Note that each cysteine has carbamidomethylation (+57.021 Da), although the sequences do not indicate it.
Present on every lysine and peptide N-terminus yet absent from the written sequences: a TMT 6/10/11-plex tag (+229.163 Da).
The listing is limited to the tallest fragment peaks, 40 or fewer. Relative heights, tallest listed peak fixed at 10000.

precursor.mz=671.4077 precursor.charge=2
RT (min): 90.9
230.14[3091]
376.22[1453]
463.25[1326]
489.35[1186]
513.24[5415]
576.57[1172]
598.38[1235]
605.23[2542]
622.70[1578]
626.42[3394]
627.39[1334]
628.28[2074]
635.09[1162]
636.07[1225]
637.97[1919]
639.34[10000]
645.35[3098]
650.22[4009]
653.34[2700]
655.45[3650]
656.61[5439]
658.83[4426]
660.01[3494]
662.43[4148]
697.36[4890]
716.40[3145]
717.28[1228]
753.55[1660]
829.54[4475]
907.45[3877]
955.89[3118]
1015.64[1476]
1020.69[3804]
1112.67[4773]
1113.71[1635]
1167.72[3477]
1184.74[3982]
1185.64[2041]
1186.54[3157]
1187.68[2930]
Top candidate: PGEIAPLLFR, probability 99%
Theoretical neutral mass: 1340.8019 Da; Mass error: -0.8 ppm; Share of listed intensity explained: 39%; Bond coverage: 7 of 9; Organism: Homo sapiens; Neutral mass: 1340.801 Da; Residues whose order the peaks leave open: G2-E3, P6-L7
Fragment matches: 513.24 b3, 598.38 a4, 626.42 b4, 627.39 b4 isotope, 628.28 y5-NH3, 645.35 y5, 662.43 precursor-H2O^2, 697.36 b5, 716.40 y6, 717.28 y6 isotope, 829.54 y7, 907.45 b7, 1015.64 y9, 1020.69 b8, 1167.72 b9

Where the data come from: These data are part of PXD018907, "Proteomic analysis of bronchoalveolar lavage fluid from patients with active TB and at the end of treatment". Species: Homo sapiens. Sample details: material: bronchoalveolar lavage fluid supernatant; mixed groups: active TB pretreatment and end of treatment in one TMT set; extract: albumin and IgG depleted, C18 StageTip fractionated peptides; fraction: fraction 7. Digestion was done with trypsin. Run on Orbitrap Fusion Lumos, fragmented with CID. Fragment m/z values are accurate only to about 0.5.